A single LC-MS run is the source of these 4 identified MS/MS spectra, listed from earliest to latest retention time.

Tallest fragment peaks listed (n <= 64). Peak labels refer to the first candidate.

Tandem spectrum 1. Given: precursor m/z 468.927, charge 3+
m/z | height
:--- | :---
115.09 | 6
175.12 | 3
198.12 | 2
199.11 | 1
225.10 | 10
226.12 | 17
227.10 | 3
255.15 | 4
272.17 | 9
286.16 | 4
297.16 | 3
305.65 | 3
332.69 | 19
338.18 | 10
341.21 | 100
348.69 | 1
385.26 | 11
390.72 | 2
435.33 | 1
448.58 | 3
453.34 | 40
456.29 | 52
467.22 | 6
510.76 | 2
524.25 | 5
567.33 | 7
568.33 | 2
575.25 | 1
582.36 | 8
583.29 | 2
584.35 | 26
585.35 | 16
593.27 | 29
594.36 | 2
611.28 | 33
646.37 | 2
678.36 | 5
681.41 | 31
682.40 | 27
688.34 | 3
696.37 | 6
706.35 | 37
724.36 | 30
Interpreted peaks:
175.12 → y1 +R
272.17 → y2 +P
385.26 → y3 +L
456.29 → y4 +A
584.35 → y5 +Q
681.41 → y6 +P
341.21 → y6++
225.10 → b2 +SH
338.18 → b3 +L
467.22 → b4 +E
524.25 → b5 +G
611.28 → b6 +S
724.36 → b7 +L
510.76 → b10++ +PQA
255.15 → y2-NH3
567.33 → y5-NH3
332.69 → y6-NH3++
593.27 → b6-H2O
706.35 → b7-H2O
583.29 → a6
696.37 → a7
198.12 → int. PQ-CO
226.12 → int. PQ
297.16 → int. PQA
Matches:
* SHLEGSLPQALPR - high, 99%
Calculated monoisotopic mass: 1403.7521 Da
From protein: Ankyrin repeat and SOCS box protein 10 (ASB10, Q8WXI3)
Protein's organism: Homo sapiens
Neutral mass: 1403.759 Da
Order not shown by the fragments: S1-H2

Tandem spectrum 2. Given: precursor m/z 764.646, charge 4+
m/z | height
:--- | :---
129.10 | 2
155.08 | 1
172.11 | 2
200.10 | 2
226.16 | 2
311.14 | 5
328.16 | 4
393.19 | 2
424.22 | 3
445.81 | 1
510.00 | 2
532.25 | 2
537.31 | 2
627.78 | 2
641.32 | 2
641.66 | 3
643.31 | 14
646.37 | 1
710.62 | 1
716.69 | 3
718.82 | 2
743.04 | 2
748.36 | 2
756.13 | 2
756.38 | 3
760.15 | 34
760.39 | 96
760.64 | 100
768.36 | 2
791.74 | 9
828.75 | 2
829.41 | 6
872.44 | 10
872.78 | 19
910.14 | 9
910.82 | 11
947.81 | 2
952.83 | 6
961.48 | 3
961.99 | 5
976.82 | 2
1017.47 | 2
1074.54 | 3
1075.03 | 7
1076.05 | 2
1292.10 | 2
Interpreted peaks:
393.19 → y7++
627.78 → y11++
961.48 → y17++
641.32 → y17+++
1074.54 → y19++ +PE
716.69 → y19+++
791.74 → y21+++ +PK
872.44 → y23+++ +LE
910.14 → y24+++ +I
952.83 → y25+++ +Q
200.10 → b2 +QA
328.16 → b3 +Q
311.14 → b3-NH3
424.22 → b4-NH3
537.31 → b5-NH3
172.11 → a2
760.15 → prec-H2O++++
760.39 → prec-NH3++++
226.16 → int. PK
641.66 → y17+++ 13C
760.64 → prec-NH3++++ 13C
872.78 → y23+++ 13C
961.99 → y17++ 13C
Matches:
* QAQILEPKPEPSLEIKPEQDGMEHVGR - fairly high, 90%
Calculated monoisotopic mass: 3054.5444 Da
From protein: Biotin--protein ligase (HLCS, P50747)
Protein's organism: Homo sapiens
Neutral mass: 3054.555 Da
Order not shown by the fragments: Q1-A2, L5-E6, P7-K8, P9-E10, P11-K16, P17-D20, G21-R27

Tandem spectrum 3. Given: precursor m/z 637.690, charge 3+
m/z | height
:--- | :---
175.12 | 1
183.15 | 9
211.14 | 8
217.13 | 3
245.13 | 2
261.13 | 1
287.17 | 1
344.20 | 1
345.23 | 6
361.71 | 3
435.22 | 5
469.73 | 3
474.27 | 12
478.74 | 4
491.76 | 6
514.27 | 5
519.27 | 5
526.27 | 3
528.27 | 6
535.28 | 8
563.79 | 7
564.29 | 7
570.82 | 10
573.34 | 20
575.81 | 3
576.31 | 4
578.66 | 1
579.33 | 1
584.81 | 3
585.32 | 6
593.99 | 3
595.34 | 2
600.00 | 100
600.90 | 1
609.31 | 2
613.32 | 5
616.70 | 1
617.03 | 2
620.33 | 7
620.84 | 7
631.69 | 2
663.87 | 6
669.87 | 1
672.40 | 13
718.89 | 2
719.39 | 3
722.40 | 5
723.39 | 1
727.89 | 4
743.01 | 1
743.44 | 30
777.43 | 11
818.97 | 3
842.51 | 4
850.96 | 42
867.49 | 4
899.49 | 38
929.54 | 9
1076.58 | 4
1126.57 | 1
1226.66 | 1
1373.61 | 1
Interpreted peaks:
175.12 → y1 +R
345.23 → y3 +AV
474.27 → y4 +E
573.34 → y5 +V
287.17 → y5++
672.40 → y6 +V
743.44 → y7 +A
842.51 → y8 +V
929.54 → y9 +S
1076.58 → y10 +M(ox)
595.34 → y11++ +L
663.87 → y12++ +H
727.89 → y13++ +Q
777.43 → y14++ +V
850.96 → y15++ +F
899.49 → y16++ +P
600.00 → y16+++
211.14 → b2 +IP
722.40 → b6
361.71 → b6++
491.76 → b8++ +LM(ox)
535.28 → b9++ +S
584.81 → b10++ +V
620.33 → b11++ +A
669.87 → b12++ +V
718.89 → y13-H2O++
867.49 → y16-CH4SO++
526.27 → b9-H2O++
575.81 → b10-H2O++
183.15 → a2
631.69 → prec-H2O+++
217.13 → int. PF-CO
245.13 → int. PF
261.13 → int. LM(ox)
344.20 → int. PFV
609.31 → int. PFVQH
576.31 → b10-H2O++ 13C
620.84 → b11++ 13C
Matches:
* IPFVQHLM(ox)SVAVVEAVR - high, 99%
Calculated monoisotopic mass: 1910.0448 Da
From protein: Biotin--protein ligase (HLCS, P50747)
Protein's organism: Homo sapiens
Neutral mass: 1910.048 Da
Order not shown by the fragments: A15-V16

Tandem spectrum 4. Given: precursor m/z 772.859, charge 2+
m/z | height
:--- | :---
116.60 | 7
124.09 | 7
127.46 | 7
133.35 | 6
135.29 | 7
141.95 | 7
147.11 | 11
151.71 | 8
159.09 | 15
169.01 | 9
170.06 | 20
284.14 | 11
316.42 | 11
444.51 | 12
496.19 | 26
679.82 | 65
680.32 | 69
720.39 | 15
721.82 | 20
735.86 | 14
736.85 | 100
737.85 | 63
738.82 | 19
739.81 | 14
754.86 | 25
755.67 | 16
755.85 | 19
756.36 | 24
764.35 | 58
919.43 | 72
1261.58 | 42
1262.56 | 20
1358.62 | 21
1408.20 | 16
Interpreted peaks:
147.11 → y1 +K
756.36 → y6
919.43 → y7 +Y
1261.58 → y10 +NDI
1358.62 → y11 +P
679.82 → y11++
284.14 → b2 +WP
496.19 → b4-NH3
764.35 → prec-NH3++
159.09 → Imm-W
680.32 → y11++ 13C
Matches:
* WPNDIYYSDLMK - fairly high, 90%
Calculated monoisotopic mass: 1543.7017 Da
From protein: Biotin--protein ligase (HLCS, P50747)
Protein's organism: Homo sapiens
Neutral mass: 1543.703 Da
Order not shown by the fragments: N3-I5, Y7-M11

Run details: Taxonomy: Homo sapiens. Enzyme: trypsin. The technique used to fragment the peptides was HCD.